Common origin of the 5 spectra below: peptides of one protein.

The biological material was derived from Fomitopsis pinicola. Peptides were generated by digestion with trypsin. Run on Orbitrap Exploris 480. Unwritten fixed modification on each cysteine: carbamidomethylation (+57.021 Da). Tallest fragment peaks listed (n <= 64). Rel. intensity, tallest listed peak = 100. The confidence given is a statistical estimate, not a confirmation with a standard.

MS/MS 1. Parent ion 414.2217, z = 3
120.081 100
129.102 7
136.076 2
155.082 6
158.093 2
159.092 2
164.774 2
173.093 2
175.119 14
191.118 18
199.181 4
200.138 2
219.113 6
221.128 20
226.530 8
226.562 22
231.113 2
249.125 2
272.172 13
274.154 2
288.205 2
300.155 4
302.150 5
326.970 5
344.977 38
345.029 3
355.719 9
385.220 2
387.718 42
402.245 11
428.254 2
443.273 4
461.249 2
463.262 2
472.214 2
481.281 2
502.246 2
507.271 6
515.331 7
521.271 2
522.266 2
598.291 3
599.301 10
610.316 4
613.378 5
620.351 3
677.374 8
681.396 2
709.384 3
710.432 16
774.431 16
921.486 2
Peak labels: 175.119 is y1; 507.271 is y4; 620.351 is y5; 677.374 is y6; 774.431 is y7; 387.718 is y7^2+; 921.486 is y8; 461.249 is y8^2+; 219.113 is b2; 158.093 is y1-NH3; 443.273 is y4-CH4SO; 613.378 is y6-CH4SO; 710.432 is y7-CH4SO; 355.719 is y7-CH4SO^2+; 302.150 is b3-H2O; 191.118 is a2; 155.082 is internal-PG; 173.093 is internal-AT; 221.128 is internal-TF-CO; 231.113 is internal-TF-H2O; 249.125 is internal-TF; 120.081 is imm. F
Possible identities:
1) FATFPGIGM(+15.99)KR [99%]

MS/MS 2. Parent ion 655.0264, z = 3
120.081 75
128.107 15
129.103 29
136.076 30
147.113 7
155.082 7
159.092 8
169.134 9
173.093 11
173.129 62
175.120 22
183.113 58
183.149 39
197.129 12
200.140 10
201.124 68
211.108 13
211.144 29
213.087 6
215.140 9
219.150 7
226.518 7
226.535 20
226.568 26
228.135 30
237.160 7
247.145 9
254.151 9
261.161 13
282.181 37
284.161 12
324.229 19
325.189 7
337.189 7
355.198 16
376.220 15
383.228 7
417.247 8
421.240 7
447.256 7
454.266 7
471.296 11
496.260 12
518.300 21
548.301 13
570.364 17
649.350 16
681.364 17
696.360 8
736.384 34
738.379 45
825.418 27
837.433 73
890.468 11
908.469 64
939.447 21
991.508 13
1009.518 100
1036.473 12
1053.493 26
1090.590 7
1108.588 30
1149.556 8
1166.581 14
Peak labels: 175.120 is y1; 417.247 is y3; 518.300 is y4; 681.364 is y5; 738.379 is y6; 825.418 is y7; 939.447 is y8; 1053.493 is y9; 1166.581 is y10; 228.135 is b2; 325.189 is b3; 1036.473 is y9-NH3; 1149.556 is y10-NH3; 211.108 is b2-NH3; 421.240 is b4-NH3; 200.140 is a2; 649.350 is precursor-NH3^3+; 324.229 is internal-PII; 471.296 is internal-PIIF; 570.364 is internal-PIIFV; 120.081 is imm. F; 136.076 is imm. Y
Possible identities:
1) LNPIIFVLNNSGYTIER [99%]

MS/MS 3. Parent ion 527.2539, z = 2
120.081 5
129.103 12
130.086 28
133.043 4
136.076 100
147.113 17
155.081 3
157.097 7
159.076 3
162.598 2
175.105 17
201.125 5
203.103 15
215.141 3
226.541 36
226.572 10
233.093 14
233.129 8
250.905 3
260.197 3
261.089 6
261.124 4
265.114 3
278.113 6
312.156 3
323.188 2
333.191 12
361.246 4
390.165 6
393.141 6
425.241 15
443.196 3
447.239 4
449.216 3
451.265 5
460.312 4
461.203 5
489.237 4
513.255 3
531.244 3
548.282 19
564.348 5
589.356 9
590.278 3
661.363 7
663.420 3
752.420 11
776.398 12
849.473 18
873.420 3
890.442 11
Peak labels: 147.113 is y1; 333.191 is y2; 447.239 is y3; 548.282 is y4; 661.363 is y5; 776.398 is y6; 890.442 is y7; 278.113 is b2; 393.141 is b3; 129.103 is y1-H2O; 130.086 is y1-NH3; 873.420 is y7-NH3; 261.089 is b2-NH3; 136.076 is imm. Y
Possible identities:
1) YNDITNWK [99%]
Probable second peptide in the scan: TTPYEVTLK, charge 2, m/z 526.29; its peaks: 203.103 is b2; 260.197 is y2; 361.246 is y3; 460.312 is y4; 589.356 is y5; 752.420 is y6; 849.473 is y7

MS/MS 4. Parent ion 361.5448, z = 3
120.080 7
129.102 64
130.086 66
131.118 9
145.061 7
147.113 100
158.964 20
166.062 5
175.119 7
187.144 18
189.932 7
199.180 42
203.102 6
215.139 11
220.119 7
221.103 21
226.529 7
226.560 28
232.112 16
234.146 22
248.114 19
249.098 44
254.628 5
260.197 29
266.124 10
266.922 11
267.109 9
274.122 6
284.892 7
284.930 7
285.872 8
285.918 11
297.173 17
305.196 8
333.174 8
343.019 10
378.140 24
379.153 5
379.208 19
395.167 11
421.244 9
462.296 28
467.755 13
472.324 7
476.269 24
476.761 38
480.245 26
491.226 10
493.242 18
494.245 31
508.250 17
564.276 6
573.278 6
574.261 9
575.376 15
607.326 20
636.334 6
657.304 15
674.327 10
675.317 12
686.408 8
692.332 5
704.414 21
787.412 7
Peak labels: 147.113 is y1; 260.197 is y2; 462.296 is y4; 575.376 is y5; 704.414 is y6; 421.244 is y7^2+; 379.208 is b3; 508.250 is b4; 254.628 is b4^2+; 129.102 is y1-H2O; 130.086 is y1-NH3; 686.408 is y6-H2O; 476.269 is y8-H2O^2+; 476.761 is y8-NH3^2+; 491.226 is b4-NH3; 395.167 is internal-QHE
Possible identities:
1) LQHELTTIK [99%]

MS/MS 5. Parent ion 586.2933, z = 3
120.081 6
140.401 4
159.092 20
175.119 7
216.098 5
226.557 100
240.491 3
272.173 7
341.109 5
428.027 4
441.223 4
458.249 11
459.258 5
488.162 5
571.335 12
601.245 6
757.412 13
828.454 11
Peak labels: 175.119 is y1; 272.173 is y2; 458.249 is y3; 571.335 is y4; 757.412 is y5; 828.454 is y6; 488.162 is b4; 601.245 is b5; 441.223 is y3-NH3; 341.109 is b3-H2O; 216.098 is internal-SQ; 159.092 is imm. W
Possible identities:
1) EDNEIISQAWLWPR [99%]

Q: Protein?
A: Pyruvate decarboxylase (FOMPIDRAFT_1025354, S8DTF3, Fomitopsis schrenkii).

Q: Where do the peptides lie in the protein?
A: LQHELTTIK (16-24), FATFPGIGMKR (338-348), EDNEIISQAWLWPR (379-392), LNPIIFVLNNSGYTIER (480-496), YNDITNWK (505-512).

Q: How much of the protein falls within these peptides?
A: 10% (59 of 589 residues).